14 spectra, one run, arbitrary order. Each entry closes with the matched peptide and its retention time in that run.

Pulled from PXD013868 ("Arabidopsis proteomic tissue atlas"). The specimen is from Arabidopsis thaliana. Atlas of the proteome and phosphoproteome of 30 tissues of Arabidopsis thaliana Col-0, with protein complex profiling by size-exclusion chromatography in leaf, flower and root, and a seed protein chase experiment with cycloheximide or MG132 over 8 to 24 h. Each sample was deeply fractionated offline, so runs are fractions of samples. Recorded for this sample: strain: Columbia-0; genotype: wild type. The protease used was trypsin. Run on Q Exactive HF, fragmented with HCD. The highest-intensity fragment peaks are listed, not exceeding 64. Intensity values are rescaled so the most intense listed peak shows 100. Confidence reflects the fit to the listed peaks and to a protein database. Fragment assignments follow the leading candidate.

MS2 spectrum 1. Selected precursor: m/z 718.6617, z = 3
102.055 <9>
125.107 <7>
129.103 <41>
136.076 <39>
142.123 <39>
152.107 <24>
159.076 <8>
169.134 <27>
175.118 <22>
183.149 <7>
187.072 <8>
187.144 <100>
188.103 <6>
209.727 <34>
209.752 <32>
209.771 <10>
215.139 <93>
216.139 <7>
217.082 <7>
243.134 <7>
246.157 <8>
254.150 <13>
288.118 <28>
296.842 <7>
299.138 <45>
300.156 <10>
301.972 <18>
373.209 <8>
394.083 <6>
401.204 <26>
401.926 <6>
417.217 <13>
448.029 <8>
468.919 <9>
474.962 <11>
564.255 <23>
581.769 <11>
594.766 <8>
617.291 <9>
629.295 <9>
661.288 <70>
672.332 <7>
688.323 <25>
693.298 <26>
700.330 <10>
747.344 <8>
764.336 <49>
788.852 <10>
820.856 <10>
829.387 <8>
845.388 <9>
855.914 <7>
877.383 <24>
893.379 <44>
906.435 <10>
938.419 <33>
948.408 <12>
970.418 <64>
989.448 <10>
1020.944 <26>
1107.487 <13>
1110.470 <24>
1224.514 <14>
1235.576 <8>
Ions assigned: {"y1": 175.118, "y3": 417.217, "y4": 564.255, "y5": 693.298, "y6": 764.336, "y7": 893.379, "y9": 1107.487, "y10": 1235.576, "y13^2": 820.856, "y14^2": 877.383, "y16^2": 970.418, "y17^2": 1020.944, "b2": 215.139, "b4": 401.204, "b10^2": 581.769, "y13-64^2": 788.852, "y14-64^2": 845.388, "y16-64^2": 938.419, "b3-18": 254.150, "a2": 187.144, "a4": 373.209, "int TG": 159.076, "int GE": 187.072, "int EI": 243.134, "int TGE": 288.118, "int GEI": 300.156, "imm(E)": 102.055}
Putative peptide: LTGEIEEM(ox)KDVEAEM(ox)NQR
Confidence: 99%
tR = 46.6 min

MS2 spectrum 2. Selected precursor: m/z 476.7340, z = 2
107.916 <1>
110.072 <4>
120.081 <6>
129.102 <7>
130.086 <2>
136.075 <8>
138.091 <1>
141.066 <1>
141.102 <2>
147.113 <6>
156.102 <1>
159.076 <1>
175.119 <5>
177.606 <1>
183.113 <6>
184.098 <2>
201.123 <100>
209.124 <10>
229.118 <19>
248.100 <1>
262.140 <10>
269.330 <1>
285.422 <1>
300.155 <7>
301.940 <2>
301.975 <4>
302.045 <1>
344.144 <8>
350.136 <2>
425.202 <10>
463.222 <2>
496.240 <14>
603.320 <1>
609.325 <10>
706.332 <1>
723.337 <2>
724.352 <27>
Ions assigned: {"y1": 147.113, "y2": 262.140, "y3": 425.202, "y4": 496.240, "y5": 609.325, "y6": 724.352, "b2": 229.118, "b3": 344.144, "y1-18": 129.102, "y1-17": 130.086, "a2": 201.123, "int DIA": 300.155, "int AYD": 350.136, "int DIAY": 463.222, "imm(Y)": 136.075}
Putative peptide: DLDIAYDK
Confidence: 99%
tR = 57.6 min

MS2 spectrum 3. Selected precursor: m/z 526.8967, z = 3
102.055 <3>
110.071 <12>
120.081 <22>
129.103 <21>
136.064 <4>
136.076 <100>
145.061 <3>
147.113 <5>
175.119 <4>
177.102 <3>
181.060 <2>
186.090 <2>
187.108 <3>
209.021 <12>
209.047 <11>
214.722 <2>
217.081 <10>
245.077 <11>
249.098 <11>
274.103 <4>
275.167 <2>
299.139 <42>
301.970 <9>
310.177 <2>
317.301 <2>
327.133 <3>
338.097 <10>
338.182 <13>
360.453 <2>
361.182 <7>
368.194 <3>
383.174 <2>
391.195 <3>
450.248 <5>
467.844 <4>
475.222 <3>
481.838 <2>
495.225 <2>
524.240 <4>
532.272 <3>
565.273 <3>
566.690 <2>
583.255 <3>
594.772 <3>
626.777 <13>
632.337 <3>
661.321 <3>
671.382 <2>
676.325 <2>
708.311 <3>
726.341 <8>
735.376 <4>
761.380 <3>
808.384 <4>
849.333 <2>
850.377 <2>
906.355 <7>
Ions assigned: {"y1": 147.113, "y3": 450.248, "y4": 565.273, "y6": 735.376, "y6^2": 368.194, "y10^2": 583.255, "y11^2": 626.777, "y12^2": 708.311, "b2": 327.133, "y1-18": 129.103, "y5-17": 661.321, "y6-64": 671.382, "a2": 299.139, "int SG": 145.061, "int ED-28": 217.081, "int ED": 245.077, "int SGE": 274.103, "imm(E)": 102.055, "imm(Y)": 136.076}
Putative peptide: YYSGEEDGLDM(ox)RK
Confidence: 99%
tR = 37.6 min

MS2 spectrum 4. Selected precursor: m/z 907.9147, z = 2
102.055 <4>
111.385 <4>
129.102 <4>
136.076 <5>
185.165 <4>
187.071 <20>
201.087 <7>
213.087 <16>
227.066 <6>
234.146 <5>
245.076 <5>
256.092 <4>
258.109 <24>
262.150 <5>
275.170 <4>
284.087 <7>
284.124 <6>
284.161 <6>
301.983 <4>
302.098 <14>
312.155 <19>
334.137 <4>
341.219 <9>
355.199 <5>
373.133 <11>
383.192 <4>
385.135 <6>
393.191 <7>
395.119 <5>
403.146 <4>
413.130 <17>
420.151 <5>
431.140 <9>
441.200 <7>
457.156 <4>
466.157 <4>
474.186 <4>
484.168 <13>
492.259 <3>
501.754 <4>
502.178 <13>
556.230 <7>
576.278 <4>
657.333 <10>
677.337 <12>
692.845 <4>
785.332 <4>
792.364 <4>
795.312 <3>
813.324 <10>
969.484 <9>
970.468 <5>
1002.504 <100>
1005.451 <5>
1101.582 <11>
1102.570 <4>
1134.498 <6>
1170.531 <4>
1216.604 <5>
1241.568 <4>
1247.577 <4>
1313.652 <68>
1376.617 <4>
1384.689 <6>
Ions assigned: {"y2": 262.150, "y3": 393.191, "y4": 492.259, "y6": 677.337, "y7": 792.364, "y9": 1002.504, "y9^2": 501.754, "y10": 1101.582, "y11": 1216.604, "y12": 1313.652, "y12^2": 657.333, "y13": 1384.689, "y13^2": 692.845, "b2": 245.076, "b3": 302.098, "b4": 431.140, "b5": 502.178, "b8": 813.324, "b2-18": 227.066, "b3-18": 284.087, "b4-18": 413.130, "b5-18": 484.168, "b8-18": 795.312, "b10-18": 1005.451, "a1": 102.055, "a4": 403.146, "a5": 474.186, "a8": 785.332, "int GE": 187.071, "int EA": 201.087, "int PD": 213.087, "int GEA": 258.109, "int APD": 284.124, "int PDV": 312.155, "int DGEA": 373.133, "int APDV": 383.192}
Putative peptide: EDGEAPDVPLDNAVMSR
Confidence: 99%
tR = 72.3 min

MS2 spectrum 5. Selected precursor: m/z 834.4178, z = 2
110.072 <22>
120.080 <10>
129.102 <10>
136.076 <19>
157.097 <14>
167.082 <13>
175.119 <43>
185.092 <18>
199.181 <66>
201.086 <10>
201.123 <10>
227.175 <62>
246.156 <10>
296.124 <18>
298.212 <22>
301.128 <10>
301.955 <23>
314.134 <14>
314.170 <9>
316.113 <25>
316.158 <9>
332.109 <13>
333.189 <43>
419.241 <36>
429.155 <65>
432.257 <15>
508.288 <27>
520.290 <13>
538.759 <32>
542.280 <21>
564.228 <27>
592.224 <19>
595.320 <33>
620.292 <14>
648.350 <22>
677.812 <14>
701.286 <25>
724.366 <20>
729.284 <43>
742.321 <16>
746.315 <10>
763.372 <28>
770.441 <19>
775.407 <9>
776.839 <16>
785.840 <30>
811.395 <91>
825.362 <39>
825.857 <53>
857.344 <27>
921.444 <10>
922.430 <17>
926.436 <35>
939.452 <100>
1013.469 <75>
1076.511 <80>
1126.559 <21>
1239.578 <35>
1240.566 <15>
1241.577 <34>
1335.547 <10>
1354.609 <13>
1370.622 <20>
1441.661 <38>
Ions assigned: {"y1": 175.119, "y3": 419.241, "y4": 520.290, "y5": 648.350, "y6": 763.372, "y7": 926.436, "y8": 1013.469, "y9": 1126.559, "y10": 1241.577, "y11": 1370.622, "y12": 1441.661, "b2": 227.175, "b3": 298.212, "b5": 542.280, "a2": 199.181, "int LAE": 314.170, "int AED": 316.113, "imm(F)": 120.080, "imm(Y)": 136.076}
Putative peptide: ILAEDLSYDQTPFR
Confidence: 99%
tR = 83.6 min

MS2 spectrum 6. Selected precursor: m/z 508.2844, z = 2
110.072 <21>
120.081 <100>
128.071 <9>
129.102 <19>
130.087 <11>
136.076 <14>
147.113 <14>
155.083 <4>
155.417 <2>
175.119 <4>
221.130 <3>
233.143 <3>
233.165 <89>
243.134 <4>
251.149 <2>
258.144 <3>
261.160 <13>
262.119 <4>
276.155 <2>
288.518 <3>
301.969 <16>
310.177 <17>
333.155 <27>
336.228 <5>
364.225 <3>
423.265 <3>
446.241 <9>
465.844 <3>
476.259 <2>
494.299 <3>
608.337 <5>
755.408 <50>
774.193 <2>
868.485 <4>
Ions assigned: {"y1": 147.113, "y2": 310.177, "y3": 423.265, "y4": 494.299, "y5": 608.337, "y6": 755.408, "y7": 868.485, "b2": 261.160, "y1-18": 129.102, "y1-17": 130.087, "a2": 233.165, "int FN": 262.119, "int FNA": 333.155, "int IFNA": 446.241, "imm(F)": 120.081, "imm(Y)": 136.076}
Putative peptide: FIFNALYK
Confidence: 99%
tR = 89.6 min

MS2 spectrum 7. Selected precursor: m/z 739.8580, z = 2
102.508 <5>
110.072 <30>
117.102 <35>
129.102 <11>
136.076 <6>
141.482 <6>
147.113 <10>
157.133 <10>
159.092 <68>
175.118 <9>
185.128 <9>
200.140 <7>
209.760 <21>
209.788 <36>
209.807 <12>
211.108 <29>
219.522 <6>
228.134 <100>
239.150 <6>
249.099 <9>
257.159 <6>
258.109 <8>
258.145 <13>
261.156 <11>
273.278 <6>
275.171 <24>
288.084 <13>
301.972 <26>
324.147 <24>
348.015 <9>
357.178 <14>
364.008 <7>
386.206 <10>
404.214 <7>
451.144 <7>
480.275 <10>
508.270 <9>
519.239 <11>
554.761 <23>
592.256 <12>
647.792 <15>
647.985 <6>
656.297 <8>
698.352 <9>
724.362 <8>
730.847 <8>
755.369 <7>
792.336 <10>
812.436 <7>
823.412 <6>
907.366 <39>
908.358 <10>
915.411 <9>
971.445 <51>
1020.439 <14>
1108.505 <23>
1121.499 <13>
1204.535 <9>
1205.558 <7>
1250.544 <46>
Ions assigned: {"y1": 147.113, "y2": 275.171, "y3": 404.214, "y4": 519.239, "y5": 656.297, "y6": 755.369, "y8": 971.445, "y9": 1108.505, "y9^2": 554.761, "y10^2": 647.792, "b2": 185.128, "b4": 508.270, "b7": 823.412, "b10": 1204.535, "y1-18": 129.102, "y2-18": 257.159, "y2-17": 258.145, "y3-18": 386.206, "a2": 157.133, "a4": 480.275, "precursor-18^2": 730.847, "imm(H)": 110.072, "imm(W)": 159.092}
Putative peptide: ALWHSEVHDEQK
Confidence: 99%
Likely interfering peptide: VQETIDAEESDNK/2 at m/z 739.34, with b2 228.134, y2 261.156, b3 357.178, y5 592.256, y7 792.336, y8 907.366, y10 1121.499, y11 1250.544
tR = 35.7 min

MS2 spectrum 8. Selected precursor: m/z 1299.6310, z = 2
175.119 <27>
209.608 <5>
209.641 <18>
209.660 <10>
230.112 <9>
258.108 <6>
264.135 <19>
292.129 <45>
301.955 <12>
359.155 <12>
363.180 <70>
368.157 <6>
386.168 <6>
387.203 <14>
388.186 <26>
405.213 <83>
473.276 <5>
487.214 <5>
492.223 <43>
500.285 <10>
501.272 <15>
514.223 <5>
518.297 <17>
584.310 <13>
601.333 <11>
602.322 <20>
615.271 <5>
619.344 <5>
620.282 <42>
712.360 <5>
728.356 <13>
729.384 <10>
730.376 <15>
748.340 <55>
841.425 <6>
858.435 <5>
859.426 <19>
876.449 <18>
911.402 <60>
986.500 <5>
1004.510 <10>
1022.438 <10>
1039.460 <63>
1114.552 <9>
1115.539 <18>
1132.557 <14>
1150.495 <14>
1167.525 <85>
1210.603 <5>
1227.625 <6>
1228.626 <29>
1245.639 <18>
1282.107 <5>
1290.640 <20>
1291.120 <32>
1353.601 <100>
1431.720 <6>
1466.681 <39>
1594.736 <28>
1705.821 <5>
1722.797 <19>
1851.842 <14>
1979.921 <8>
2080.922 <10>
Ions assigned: {"y1": 175.119, "y3": 363.180, "y4": 492.223, "y5": 620.282, "y6": 748.340, "y7": 911.402, "y8": 1039.460, "y9": 1167.525, "y10": 1353.601, "y11": 1466.681, "y12": 1594.736, "y13": 1722.797, "y14": 1851.842, "b2": 292.129, "b3": 405.213, "b4": 518.297, "b5": 619.344, "b7": 876.449, "b8": 1004.510, "b9": 1132.557, "b10": 1245.639, "b11": 1431.720, "y8-17": 1022.438, "y9-17": 1150.495, "b3-18": 387.203, "b3-17": 388.186, "b4-18": 500.285, "b4-17": 501.272, "b5-18": 601.333, "b5-17": 602.322, "b6-17": 730.376, "b7-18": 858.435, "b7-17": 859.426, "b8-18": 986.500, "b9-18": 1114.552, "b9-17": 1115.539, "b10-18": 1227.625, "b10-17": 1228.626, "a2": 264.135, "precursor-17^2": 1291.120, "int TQ": 230.112, "int QE": 258.108, "int TQE": 359.155, "int QEQ-18": 368.157, "int QEQ": 386.168, "int TQEQ": 487.214, "int QEQQ": 514.223}
Putative peptide: QYLLTQEQQLWQQYQQEGMR
Confidence: 99%
tR = 97.1 min

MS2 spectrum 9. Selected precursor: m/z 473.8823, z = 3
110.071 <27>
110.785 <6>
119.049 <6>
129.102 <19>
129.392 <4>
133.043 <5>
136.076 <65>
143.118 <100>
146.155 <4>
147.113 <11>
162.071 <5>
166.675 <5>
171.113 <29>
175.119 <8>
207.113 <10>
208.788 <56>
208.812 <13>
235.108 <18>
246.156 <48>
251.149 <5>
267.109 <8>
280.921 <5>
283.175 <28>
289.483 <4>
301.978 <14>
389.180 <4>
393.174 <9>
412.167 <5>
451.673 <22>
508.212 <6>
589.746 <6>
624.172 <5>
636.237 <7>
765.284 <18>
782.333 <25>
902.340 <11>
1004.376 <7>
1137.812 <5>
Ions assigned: {"y1": 175.119, "y2": 246.156, "y5": 636.237, "y6": 765.284, "y7": 902.340, "y7^2": 451.673, "y8^2": 508.212, "y9^2": 589.746, "b2": 171.113, "a2": 143.118, "int AY-28": 207.113, "int AY": 235.108, "int LH": 251.149, "int HE": 267.109, "imm(H)": 110.071, "imm(C(cam))": 133.043, "imm(Y)": 136.076}
Putative peptide: GLAYLHEDC(cam)DAR
Confidence: 99%
tR = 47.9 min

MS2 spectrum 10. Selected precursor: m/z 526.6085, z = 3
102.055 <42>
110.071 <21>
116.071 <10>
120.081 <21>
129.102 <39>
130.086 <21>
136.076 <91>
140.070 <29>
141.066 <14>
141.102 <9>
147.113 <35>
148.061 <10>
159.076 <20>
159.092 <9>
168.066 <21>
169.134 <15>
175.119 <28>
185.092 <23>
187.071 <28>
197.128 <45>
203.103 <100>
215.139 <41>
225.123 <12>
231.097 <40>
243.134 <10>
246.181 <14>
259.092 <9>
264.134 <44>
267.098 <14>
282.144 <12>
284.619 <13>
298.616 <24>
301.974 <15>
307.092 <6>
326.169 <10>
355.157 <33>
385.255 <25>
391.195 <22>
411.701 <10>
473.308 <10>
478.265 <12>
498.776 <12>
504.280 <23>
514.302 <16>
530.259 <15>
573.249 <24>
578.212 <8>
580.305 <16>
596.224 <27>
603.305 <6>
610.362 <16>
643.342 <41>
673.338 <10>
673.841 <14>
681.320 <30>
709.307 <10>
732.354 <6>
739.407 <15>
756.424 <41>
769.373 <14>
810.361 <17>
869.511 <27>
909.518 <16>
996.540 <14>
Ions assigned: {"y1": 175.119, "y3": 385.255, "y4": 514.302, "y5": 643.342, "y6": 756.424, "y7": 869.511, "b5": 596.224, "b5^2": 298.616, "b6": 709.307, "b6^2": 355.157, "b7^2": 411.701, "y6-17": 739.407, "b5-18": 578.212, "imm(E)": 102.055, "imm(H)": 110.071}
Putative peptide: M(ox)HSSHLLLEEPIR
Confidence: 99%
tR = 56.2 min

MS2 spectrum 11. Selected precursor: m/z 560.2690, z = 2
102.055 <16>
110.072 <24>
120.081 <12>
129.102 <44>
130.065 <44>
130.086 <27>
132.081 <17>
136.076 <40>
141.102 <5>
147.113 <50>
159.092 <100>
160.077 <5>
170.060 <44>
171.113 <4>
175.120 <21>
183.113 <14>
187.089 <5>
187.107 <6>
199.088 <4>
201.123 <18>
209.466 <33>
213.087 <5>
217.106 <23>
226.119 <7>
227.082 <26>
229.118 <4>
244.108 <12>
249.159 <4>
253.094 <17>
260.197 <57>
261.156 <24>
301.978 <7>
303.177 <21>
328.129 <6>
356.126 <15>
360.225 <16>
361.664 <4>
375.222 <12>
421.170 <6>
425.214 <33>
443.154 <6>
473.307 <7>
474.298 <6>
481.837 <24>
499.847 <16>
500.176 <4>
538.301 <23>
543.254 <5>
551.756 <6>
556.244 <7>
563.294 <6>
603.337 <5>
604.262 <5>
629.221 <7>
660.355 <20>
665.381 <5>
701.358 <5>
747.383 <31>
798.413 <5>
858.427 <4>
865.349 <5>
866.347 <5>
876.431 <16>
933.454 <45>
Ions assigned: {"y1": 147.113, "y2": 260.197, "y3": 375.222, "y5": 603.337, "y6": 660.355, "y7": 747.383, "y8": 876.431, "y9": 933.454, "b2": 244.108, "y1-18": 129.102, "y1-17": 130.086, "y8-18": 858.427, "precursor-17^2": 551.756, "imm(E)": 102.055, "imm(W)": 159.092}
Putative peptide: WGESGEVDIK
Confidence: 85%
Lower-ranked matches: WGESGEVDLK (10%)
Mass alone cannot separate the I and L versions.
tR = 58.5 min

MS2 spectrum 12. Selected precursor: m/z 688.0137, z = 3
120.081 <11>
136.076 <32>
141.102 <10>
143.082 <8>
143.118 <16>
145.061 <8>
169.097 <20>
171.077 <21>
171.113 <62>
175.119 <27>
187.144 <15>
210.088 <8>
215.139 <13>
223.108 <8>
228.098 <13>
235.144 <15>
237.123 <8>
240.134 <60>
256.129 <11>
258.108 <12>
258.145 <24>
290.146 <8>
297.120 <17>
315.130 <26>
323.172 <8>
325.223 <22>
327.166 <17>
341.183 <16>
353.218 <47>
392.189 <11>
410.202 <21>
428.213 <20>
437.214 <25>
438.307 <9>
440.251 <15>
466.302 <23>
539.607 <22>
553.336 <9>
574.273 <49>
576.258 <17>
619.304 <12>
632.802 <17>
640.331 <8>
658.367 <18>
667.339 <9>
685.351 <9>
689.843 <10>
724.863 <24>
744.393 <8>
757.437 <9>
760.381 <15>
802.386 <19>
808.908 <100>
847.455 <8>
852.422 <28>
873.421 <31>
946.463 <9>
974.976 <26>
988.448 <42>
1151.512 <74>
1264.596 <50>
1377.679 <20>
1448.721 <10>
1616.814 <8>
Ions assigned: {"y1": 175.119, "y2": 290.146, "y3": 437.214, "y4": 574.273, "y6": 802.386, "y7": 873.421, "y8": 988.448, "y9": 1151.512, "y9^2": 576.258, "y10": 1264.596, "y10^2": 632.802, "y11": 1377.679, "y12": 1448.721, "y12^2": 724.863, "y13^2": 760.381, "y14": 1616.814, "y14^2": 808.908, "y15^2": 852.422, "y17^2": 946.463, "y18^2": 974.976, "b2": 171.113, "b3": 258.145, "b8": 685.351, "b3-18": 240.134, "b4-18": 341.183, "b5-18": 428.213, "b8-18": 667.339, "a2": 143.118, "int PA-28": 141.102, "int AA": 143.082, "int GS": 145.061, "int PA": 169.097, "int SPA": 256.129, "int SPAA": 327.166, "int PAAL": 353.218, "int PAALL": 466.302, "imm(F)": 120.081, "imm(Y)": 136.076}
Putative peptide: IGSTSPAALLYDALDHFDR
Confidence: 99%
tR = 119.8 min

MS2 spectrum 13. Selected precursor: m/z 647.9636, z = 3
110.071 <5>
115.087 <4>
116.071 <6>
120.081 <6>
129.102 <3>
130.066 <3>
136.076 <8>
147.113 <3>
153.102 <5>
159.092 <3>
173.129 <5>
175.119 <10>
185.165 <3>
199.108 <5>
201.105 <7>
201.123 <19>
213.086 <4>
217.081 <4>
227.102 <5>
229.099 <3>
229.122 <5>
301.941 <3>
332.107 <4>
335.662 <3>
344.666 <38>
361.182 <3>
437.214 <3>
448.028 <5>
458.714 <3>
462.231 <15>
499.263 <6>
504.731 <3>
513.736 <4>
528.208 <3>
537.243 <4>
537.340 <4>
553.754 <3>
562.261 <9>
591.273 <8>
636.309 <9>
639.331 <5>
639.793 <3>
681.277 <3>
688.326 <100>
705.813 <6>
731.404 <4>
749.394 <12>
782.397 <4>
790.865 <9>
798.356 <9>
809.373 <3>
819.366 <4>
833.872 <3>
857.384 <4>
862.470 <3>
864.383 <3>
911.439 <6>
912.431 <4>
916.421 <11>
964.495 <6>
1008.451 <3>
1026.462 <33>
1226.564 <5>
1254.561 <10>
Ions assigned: {"y1": 175.119, "y3": 361.182, "y4": 462.231, "y5": 591.273, "y6": 688.326, "y6^2": 344.666, "y7": 819.366, "y8": 916.421, "y8^2": 458.714, "y14^2": 857.384, "b2": 229.122, "b4": 499.263, "b6": 782.397, "b7": 911.439, "b8": 1026.462, "b8^2": 513.736, "b9^2": 562.261, "b10": 1254.561, "y6-18^2": 335.662, "b8-18": 1008.451, "b8-18^2": 504.731, "b9-17^2": 553.754, "a2": 201.123, "a10": 1226.564, "int PE-28": 199.108, "int PM-28": 201.105, "int DP": 213.086, "int PE": 227.102, "int PM": 229.099, "int PWED": 528.208, "imm(W)": 159.092}
Putative peptide: DLNRPWEDPMPETGER
Confidence: 99%
tR = 70.2 min

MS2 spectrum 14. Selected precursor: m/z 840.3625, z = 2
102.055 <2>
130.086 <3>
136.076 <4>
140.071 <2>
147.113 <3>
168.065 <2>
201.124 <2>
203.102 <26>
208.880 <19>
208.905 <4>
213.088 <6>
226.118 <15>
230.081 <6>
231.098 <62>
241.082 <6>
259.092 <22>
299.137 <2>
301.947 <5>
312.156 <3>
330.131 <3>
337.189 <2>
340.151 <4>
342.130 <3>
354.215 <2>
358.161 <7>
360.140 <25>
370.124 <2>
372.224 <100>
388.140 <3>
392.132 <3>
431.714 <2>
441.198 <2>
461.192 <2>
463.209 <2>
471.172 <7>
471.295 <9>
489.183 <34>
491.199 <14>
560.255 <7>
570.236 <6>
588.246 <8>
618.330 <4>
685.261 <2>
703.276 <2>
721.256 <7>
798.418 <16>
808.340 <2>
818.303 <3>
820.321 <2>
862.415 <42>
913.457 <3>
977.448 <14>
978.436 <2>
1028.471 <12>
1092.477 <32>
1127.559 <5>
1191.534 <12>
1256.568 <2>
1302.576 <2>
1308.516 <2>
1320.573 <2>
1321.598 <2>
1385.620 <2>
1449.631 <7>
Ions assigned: {"y1": 147.113, "y3": 372.224, "y4": 471.295, "y5": 618.330, "y7": 862.415, "y7^2": 431.714, "y8": 977.448, "y9": 1092.477, "y10": 1191.534, "y11": 1320.573, "y12": 1449.631, "b2": 231.098, "b3": 360.140, "b4": 489.183, "b5": 588.246, "b6": 703.276, "b7": 818.303, "b11": 1308.516, "y1-17": 130.086, "y3-18": 354.215, "y7-64": 798.418, "y9-64": 1028.471, "y11-18": 1302.576, "y12-64": 1385.620, "b2-18": 213.088, "b3-18": 342.130, "b4-18": 471.172, "b5-18": 570.236, "b6-18": 685.261, "a2": 203.102, "a5": 560.255, "int PQ": 226.118, "int EE-18": 241.082, "int EE": 259.092, "int VDD": 330.131, "int EEV-18": 340.151, "int EEV": 358.161, "int PM(ox)M(ox)": 392.132, "int PM(ox)M(ox)V": 491.199, "imm(E)": 102.055}
Putative peptide: TEEEVDDPM(ox)M(ox)VPQK
Confidence: 99%
tR = 37.4 min